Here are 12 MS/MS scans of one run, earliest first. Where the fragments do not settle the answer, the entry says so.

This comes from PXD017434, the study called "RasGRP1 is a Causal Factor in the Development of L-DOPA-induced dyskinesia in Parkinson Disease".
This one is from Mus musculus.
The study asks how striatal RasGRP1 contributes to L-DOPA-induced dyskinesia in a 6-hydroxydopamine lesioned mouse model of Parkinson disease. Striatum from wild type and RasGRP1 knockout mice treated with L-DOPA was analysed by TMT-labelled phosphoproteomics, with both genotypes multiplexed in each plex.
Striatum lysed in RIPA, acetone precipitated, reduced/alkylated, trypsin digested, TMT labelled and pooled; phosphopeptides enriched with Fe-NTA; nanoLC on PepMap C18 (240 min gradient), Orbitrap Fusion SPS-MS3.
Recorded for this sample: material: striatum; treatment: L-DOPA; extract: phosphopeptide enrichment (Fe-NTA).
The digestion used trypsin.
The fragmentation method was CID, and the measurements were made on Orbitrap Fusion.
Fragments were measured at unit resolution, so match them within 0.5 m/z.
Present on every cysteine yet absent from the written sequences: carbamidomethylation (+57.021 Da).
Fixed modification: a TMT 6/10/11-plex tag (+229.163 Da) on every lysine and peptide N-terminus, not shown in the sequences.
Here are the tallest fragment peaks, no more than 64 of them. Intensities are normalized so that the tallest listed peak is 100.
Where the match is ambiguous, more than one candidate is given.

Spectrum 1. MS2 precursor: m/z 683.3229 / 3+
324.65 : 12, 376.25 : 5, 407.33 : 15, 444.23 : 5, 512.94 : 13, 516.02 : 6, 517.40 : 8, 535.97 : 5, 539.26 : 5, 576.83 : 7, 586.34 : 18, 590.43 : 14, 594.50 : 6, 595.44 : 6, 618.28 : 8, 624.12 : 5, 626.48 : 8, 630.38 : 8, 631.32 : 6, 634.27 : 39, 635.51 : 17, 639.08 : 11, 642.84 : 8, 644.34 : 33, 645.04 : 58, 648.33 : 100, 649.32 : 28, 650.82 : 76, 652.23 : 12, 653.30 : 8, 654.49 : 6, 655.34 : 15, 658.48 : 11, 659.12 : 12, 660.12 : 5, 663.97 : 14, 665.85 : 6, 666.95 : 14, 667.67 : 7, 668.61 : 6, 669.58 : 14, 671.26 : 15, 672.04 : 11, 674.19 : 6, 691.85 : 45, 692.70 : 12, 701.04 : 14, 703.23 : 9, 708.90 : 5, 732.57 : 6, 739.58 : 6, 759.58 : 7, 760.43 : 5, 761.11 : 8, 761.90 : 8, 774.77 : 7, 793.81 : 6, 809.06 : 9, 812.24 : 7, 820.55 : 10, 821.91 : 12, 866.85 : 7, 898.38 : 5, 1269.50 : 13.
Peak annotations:
407.33: y4
648.33: y7 +PSG
324.65: y7++
655.34: y14++
444.23: b2 +TL
644.34: b10++
701.04: b11++ +L
630.38: y7-H2O
1269.50: b10-H2O
595.44: b10-H3PO4++
652.23: b11-H3PO4++
691.85: b11-H2O++
650.82: precursor-H3PO4+++
649.32: y7 isotope
First choice: TLS(ph)QSSESGTLPSGPPGH
Confidence: 0.35
Other possibilities: TLSQS(ph)SESGTLPSGPPGH, probability 0.20; TLSQSS(ph)ESGTLPSGPPGH, probability 0.15; TLSQSSES(ph)GTLPSGPPGH, probability 0.10
The site of the modification is ambiguous.

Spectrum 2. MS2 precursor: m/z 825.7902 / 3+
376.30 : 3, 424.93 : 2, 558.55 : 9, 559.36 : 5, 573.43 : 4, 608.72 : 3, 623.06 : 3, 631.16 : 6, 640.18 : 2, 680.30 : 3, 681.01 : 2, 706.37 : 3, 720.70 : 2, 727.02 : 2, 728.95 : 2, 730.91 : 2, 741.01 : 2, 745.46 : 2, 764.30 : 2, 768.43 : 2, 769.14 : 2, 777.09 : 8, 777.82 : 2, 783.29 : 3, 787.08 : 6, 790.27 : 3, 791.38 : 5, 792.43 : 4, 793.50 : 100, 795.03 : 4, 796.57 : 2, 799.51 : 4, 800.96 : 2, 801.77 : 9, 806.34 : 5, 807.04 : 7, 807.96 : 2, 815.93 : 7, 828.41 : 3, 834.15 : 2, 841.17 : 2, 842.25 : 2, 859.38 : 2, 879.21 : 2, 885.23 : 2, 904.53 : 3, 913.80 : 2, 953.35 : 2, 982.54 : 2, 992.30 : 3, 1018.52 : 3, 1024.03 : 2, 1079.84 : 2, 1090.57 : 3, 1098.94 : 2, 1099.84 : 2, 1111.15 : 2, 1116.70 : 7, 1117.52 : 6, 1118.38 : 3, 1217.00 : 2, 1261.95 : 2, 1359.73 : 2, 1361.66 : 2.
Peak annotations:
376.30: y1 +K
1116.70: y7
558.55: y7++
841.17: y12++
1359.73: b10
728.95: b11++ +P
793.50: precursor-H3PO4+++
1117.52: y7 isotope
First choice: IGS(ph)LDNITHVPGGGN(deam)KK
Confidence: 0.55
Other possibilities: IGS(ph)LDN(deam)ITHVPGGGNKK, probability 0.35
From protein: Microtubule-associated protein tau (Mapt, P10637)

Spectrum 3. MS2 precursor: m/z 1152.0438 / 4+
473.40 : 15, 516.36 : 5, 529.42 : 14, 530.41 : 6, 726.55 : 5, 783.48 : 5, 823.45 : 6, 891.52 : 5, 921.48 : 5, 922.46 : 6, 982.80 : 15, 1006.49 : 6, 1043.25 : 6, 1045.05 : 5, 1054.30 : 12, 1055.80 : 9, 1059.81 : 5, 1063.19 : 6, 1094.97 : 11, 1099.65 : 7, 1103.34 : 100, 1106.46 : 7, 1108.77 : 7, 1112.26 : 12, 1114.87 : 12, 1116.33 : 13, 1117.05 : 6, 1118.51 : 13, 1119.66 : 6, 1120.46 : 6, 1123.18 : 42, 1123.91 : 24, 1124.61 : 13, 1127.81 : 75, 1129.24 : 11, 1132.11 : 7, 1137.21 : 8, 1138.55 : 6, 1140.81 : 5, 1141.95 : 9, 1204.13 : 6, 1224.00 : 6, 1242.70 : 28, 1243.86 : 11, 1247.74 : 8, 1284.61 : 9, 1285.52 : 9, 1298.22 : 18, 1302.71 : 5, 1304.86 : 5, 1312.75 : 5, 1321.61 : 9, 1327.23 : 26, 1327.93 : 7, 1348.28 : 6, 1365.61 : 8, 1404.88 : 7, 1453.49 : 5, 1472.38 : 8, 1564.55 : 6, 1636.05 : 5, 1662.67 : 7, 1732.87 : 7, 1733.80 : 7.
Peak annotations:
921.48: y7
1327.23: y22++
1123.91: y29+++
1285.52: y34+++
783.48: b13++
1006.49: b8-H2O
First choice: SISHPESGDPPTMAEGEGYRNPTEVQM(ox)SQLVLPCHTNHR at M+1
Confidence: 0.50
Other possibilities: SISHPESGDPPTM(ox)AEGEGYRNPTEVQMSQLVLPCHTNHR at M+1, probability 0.05
The site of the modification is ambiguous.

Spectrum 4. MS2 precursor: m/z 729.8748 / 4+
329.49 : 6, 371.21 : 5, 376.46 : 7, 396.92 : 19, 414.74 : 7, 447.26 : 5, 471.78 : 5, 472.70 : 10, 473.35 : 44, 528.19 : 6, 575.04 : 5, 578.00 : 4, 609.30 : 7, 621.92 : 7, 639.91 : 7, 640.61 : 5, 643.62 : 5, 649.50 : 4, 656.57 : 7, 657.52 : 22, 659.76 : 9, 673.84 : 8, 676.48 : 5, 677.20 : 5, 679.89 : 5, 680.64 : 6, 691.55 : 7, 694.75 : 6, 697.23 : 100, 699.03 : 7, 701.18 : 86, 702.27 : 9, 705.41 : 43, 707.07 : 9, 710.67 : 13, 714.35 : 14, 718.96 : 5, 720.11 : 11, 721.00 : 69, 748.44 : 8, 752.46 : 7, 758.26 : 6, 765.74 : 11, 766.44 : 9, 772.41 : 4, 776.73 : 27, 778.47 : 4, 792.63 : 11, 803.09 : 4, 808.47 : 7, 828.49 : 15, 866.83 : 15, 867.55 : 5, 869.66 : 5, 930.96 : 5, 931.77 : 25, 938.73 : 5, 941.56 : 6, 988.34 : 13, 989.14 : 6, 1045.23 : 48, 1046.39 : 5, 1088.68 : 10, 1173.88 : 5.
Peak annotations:
376.46: y1 +K
473.35: y2 +P
828.49: y5 +STS(ph)
752.46: b12++
803.09: b13++ +T
866.83: b14++ +Q
931.77: b15++ +E
988.34: b16++ +N
1045.23: b17++ +I
1088.68: b18++ +S
1173.88: b20-H3PO4++
705.41: precursor-H3PO4++++
First choice: PGSSQLVHIPEETQENISTS(ph)PK
Confidence: 0.90
Other possibilities: PGSSQLVHIPEETQENIST(ph)SPK, probability 0.05
The site of the modification is ambiguous.
Molecular formula: C117[13C]8H205N30[15N]2O45P | Share of listed intensity explained: 27% | Cleavages seen: 9 of 21 | From protein: Phospholipid phosphatase-related protein type 4 (Plppr4, Q7TME0)

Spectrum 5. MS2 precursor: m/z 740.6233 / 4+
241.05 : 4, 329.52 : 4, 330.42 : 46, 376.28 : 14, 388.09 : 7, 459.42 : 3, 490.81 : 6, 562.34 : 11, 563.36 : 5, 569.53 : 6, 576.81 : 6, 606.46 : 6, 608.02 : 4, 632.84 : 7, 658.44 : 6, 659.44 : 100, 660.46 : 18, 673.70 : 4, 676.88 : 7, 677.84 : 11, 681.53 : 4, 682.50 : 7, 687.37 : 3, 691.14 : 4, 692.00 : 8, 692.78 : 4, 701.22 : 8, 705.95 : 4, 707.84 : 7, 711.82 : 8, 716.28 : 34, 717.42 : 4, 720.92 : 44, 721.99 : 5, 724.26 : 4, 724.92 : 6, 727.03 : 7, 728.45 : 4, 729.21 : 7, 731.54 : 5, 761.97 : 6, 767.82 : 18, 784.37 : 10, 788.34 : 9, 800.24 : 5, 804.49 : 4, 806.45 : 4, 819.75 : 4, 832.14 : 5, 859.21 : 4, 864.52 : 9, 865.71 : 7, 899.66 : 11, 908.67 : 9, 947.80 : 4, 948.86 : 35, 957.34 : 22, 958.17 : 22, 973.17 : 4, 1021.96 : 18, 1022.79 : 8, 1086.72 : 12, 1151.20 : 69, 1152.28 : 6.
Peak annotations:
376.28: y1 +K
562.34: y2 +W
659.44: y3 +P
330.42: y3++
788.34: y4 +E
720.92: y14+++
727.03: b10++
784.37: b11++ +D
957.34: b14++ +CSV
1021.96: b15++ +E
1086.72: b16++ +E
1151.20: b17++ +E
677.84: b10-H3PO4++
859.21: b13-H3PO4++
908.67: b14-H3PO4++
973.17: b15-H3PO4++
864.52: b12++ or y12-H2O++
948.86: b14-H2O++ or b14-NH3++
716.28: precursor-H3PO4++++
563.36: y2 isotope
660.46: y3 isotope
First choice: VTLAAN(deam)GKS(ph)ADCSVEEEPWK
Confidence: 0.90
Molecular formula: C117[13C]12H207N27[15N]3O44PS | Share of listed intensity explained: 65% | Cleavages seen: 9 of 19 | From protein: Excitatory amino acid transporter 2 (Slc1a2, P43006)

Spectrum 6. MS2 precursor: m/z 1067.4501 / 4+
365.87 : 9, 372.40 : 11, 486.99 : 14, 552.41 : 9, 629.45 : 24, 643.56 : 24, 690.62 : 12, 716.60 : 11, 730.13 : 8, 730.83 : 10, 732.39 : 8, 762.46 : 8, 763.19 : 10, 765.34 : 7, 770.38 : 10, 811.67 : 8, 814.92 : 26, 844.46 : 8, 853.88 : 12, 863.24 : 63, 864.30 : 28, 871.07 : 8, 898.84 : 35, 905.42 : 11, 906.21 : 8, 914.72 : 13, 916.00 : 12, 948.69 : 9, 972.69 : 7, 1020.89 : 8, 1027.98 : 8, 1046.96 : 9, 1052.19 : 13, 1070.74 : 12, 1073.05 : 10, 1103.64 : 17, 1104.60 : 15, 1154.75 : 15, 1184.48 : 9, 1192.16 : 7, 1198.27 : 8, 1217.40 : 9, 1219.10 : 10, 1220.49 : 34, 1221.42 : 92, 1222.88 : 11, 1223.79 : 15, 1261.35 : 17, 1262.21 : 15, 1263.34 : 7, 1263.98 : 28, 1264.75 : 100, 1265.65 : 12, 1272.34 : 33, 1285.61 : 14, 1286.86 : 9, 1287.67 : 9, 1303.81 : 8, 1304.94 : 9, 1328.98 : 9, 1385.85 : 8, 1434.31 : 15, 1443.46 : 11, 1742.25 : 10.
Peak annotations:
1285.61: y11
372.40: b2 +AA
629.45: b5 +SGI
365.87: b6++ +T
844.46: b7 +N
972.69: b8 +Q
486.99: b8++
1103.64: b9 +M
1303.81: b11 +SI
First choice: AASGITNQMSIDELSPCEEEAPS(ph)SPAEDEHNQN(deam)GNLD
Confidence: 0.35
Other possibilities: AASGITNQMS(ph)IDELSPCEEEAPSSPAEDEHNQNGNLD at M+1, probability 0.15; AASGITNQMSIDELS(ph)PCEEEAPSSPAEDEHNQNGNLD at M+1, probability 0.15; AASGITNQMSIDELSPCEEEAPS(ph)SPAEDEHN(deam)QNGNLD, probability 0.05

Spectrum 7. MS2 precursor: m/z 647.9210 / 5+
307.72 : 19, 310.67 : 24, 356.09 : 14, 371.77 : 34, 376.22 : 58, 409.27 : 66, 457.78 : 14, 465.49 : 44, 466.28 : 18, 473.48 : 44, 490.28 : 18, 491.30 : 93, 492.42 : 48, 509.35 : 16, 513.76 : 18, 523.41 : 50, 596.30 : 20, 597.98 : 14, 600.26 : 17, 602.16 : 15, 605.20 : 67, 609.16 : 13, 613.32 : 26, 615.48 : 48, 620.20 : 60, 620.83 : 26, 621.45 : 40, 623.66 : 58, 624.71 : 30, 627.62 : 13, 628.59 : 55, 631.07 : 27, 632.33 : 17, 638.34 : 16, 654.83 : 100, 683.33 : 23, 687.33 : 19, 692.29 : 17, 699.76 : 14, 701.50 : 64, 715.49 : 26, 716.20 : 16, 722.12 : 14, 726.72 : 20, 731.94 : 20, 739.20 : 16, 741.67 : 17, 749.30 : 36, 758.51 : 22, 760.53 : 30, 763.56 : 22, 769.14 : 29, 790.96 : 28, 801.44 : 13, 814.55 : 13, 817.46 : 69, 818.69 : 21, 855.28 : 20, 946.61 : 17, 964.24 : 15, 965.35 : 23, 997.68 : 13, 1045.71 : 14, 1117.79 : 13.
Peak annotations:
376.22: y1 +K
491.30: y2 +D
620.20: y3 +E
749.30: y4 +E
701.50: y10++
632.33: b4
760.53: b5 +Q
817.46: b6 +G
1045.71: b8 +LD
628.59: precursor-H3PO4^5
First choice: TEATQGLDYVPSAGTIS(ph)PTSSLEEDK at M+1
Confidence: 0.30
Other possibilities: TEATQGLDYVPSAGTISPTSS(ph)LEEDK at M+1, probability 0.25; TEATQGLDYVPSAGTISPTS(ph)SLEEDK at M+1, probability 0.10; TEATQGLDYVPS(ph)AGTISPTSSLEEDK at M+1, probability 0.10
The site of the modification is ambiguous.

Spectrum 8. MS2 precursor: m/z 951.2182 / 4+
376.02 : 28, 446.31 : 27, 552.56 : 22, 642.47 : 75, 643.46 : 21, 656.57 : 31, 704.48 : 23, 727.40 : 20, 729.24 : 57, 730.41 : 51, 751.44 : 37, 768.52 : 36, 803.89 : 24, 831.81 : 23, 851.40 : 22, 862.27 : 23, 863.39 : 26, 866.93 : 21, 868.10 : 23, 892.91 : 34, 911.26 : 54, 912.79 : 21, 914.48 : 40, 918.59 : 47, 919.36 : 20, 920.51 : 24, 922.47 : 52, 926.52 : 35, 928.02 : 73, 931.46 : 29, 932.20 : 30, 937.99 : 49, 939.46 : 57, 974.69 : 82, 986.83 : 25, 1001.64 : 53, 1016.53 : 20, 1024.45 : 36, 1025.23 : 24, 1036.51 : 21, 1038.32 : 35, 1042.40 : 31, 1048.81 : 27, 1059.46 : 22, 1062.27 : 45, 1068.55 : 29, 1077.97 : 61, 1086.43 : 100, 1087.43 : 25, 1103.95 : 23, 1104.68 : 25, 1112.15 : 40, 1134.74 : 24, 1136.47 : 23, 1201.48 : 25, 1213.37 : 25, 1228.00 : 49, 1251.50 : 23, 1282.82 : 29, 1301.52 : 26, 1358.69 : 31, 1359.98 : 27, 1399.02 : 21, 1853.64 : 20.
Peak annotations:
446.31: y4
642.47: y6 +PV
729.24: y7 +S
974.69: y19++
1038.32: y20++ +Q
751.44: b5
914.48: b6 +Y
1086.43: b8 +TA
1282.82: b10 +PV
1062.27: b18++
1068.55: b8-H2O
926.52: precursor-H3PO4++++
643.46: y6 isotope
1087.43: b8 isotope
First choice: SS(ph)PGLYTAPVQDSLQPTAVSPTYSSDISPVSPSR at M+1
Confidence: 0.70
Other possibilities: SSPGLY(ph)TAPVQDSLQPTAVSPTYSSDISPVSPSR at M+1, probability 0.10; S(ph)SPGLYTAPVQDSLQPTAVSPTYSSDISPVSPSR at M+1, probability 0.05
The site of the modification is ambiguous.
From protein: Synaptopodin (Synpo, Q8CC35)

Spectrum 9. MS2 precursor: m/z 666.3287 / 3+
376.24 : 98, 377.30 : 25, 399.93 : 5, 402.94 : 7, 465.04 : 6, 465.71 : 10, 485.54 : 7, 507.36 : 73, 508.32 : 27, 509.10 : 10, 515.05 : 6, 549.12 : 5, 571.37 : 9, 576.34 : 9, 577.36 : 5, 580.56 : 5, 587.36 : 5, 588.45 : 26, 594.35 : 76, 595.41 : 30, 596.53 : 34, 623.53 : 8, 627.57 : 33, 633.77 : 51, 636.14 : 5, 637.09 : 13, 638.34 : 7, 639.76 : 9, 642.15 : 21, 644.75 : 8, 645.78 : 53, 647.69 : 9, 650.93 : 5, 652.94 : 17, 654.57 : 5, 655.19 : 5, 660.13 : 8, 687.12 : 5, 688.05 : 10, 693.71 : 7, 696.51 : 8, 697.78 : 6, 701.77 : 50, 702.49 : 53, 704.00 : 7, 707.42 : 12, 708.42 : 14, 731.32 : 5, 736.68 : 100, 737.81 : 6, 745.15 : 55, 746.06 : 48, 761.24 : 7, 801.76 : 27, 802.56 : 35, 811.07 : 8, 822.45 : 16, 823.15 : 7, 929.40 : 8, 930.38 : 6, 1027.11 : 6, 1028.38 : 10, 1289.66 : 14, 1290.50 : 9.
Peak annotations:
376.24: y1 +K
507.36: y2 +M
594.35: y3 +S
707.42: y4 +L
822.45: y5 +D
485.54: y6++ +F
571.37: b3 +NNL
1289.66: b9
701.77: b10++ +L
745.15: b11++ +S
811.07: b12++ +M
576.34: y3-H2O
399.93: b6-H3PO4++
929.40: b7-H3PO4
465.71: b7-H3PO4++
596.53: b9-H3PO4++
652.94: b10-H3PO4++
696.51: b11-H3PO4++
801.76: b12-H2O++
633.77: precursor-H3PO4+++
377.30: y1 isotope
508.32: y2 isotope
595.41: y3 isotope
1290.50: b9 isotope
First choice: NNLS(ph)ASMFDLSMK at M+1
Confidence: 0.65
Other possibilities: NNLSAS(ph)MFDLSMK at M+1, probability 0.30
The site of the modification is ambiguous.
From protein: Rab11 family-interacting protein 5 (Rab11fip5, Q8R361)

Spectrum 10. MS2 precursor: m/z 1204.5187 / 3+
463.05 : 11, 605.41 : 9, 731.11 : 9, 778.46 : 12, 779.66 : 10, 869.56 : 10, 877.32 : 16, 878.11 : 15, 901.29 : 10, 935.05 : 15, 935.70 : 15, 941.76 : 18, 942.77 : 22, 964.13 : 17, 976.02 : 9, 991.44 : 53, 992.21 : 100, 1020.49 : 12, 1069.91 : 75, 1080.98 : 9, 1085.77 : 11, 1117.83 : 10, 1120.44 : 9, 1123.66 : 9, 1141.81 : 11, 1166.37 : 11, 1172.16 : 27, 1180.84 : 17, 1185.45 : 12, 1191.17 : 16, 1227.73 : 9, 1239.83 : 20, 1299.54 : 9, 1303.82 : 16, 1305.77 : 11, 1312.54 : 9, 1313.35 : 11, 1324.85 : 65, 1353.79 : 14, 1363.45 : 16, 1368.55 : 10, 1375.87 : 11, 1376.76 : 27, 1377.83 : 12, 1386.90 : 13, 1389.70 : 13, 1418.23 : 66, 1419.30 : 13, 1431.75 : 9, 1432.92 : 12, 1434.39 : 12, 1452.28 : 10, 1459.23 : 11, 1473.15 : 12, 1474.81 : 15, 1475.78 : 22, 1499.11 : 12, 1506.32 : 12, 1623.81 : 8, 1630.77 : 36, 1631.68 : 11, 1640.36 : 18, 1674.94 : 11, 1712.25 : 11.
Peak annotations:
778.46: y7
1474.81: y13
1630.77: y15 +GV
605.41: b3 +EDM
991.44: b13++
1020.49: b14++ +G
1069.91: b15++ +V
1324.85: b19++
1475.78: y14-H3PO4
1376.76: y22++ or y13-H3PO4
1172.16: precursor-H3PO4+++
1631.68: y15 isotope
First choice: EDMAALEKDYEEVGVDS(ph)VEGEGEEEGEE
Confidence: 0.99
Molecular formula: C141[13C]8H230N31[15N]2O66PS | Share of listed intensity explained: 32% | Cleavages seen: 6 of 27

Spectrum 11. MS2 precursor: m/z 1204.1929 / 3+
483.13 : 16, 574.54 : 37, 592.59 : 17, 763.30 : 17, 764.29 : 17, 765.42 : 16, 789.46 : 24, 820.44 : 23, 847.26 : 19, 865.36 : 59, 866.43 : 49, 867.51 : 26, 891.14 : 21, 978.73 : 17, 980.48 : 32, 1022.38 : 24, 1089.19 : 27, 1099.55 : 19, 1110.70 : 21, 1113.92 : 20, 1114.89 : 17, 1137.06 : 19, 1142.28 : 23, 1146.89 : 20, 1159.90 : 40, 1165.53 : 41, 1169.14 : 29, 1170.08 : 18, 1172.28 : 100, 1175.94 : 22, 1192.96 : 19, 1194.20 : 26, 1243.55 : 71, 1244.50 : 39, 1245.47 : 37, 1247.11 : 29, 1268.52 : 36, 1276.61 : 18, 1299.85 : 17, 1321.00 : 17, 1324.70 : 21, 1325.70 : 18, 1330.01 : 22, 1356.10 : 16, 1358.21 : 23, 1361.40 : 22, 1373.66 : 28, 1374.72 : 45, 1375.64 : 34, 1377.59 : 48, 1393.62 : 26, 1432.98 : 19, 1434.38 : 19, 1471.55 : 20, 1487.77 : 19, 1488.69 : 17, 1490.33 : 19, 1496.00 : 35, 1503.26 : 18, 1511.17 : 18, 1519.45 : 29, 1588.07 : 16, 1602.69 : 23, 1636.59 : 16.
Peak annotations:
592.59: y3 +TDK
764.29: y5 +GD
865.36: y6 +T
978.73: y7 +I
574.54: b3 +MNV
1374.72: b10
1487.77: b11 +L
1602.69: b12 +D
1276.61: y10-NH3
1511.17: b26-H3PO4++
1375.64: b10 isotope
1488.69: b11 isotope
First choice: MNVPETMNEVLDMS(ph)DDEGEDAITGDTDK at M+1
Confidence: 0.60
Other possibilities: MNVPETMNEVLDMSDDEGEDAIT(ph)GDTDK at M+1, probability 0.30
The site of the modification is ambiguous.

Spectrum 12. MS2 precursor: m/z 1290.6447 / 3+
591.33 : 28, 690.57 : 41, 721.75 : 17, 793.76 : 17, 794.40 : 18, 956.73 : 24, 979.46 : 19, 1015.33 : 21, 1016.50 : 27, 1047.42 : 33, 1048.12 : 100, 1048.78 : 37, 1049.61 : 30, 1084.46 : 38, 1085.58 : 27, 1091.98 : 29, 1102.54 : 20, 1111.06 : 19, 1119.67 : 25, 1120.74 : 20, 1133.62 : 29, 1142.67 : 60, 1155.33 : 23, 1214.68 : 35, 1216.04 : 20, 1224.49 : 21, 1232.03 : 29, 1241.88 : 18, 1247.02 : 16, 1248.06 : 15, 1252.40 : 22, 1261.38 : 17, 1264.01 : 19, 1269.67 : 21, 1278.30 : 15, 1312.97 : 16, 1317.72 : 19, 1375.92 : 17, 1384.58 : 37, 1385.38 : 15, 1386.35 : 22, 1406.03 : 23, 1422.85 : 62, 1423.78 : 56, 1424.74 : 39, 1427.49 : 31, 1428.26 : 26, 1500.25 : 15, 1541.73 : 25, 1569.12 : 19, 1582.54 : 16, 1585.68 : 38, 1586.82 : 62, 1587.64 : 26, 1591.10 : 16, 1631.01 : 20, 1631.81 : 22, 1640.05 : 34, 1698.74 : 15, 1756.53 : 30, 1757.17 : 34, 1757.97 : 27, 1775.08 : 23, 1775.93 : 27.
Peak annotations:
591.33: y3 +TNK
690.57: y4 +V
1422.85: y10
1585.68: y11 +Y
1047.42: y16++
1119.67: y18++ +GS
1155.33: y19++ +A
1427.49: y25++
1015.33: b6
1102.54: b7 +S
1084.46: b7-H2O
1269.67: b9-NH3
1541.73: b12-H2O
1214.68: b21-H2O++
1423.78: y10 isotope
First choice: LQS(ph)TEFSPSGSEAGSPGLQIYPYEMLVVTNK at M+2
Confidence: 0.40
Other possibilities: LQSTEFS(ph)PSGSEAGSPGLQIYPYEMLVVTNK at M+2, probability 0.20; LQST(ph)EFSPSGSEAGSPGLQIYPYEMLVVTNK at M+2, probability 0.20
The site of the modification is ambiguous.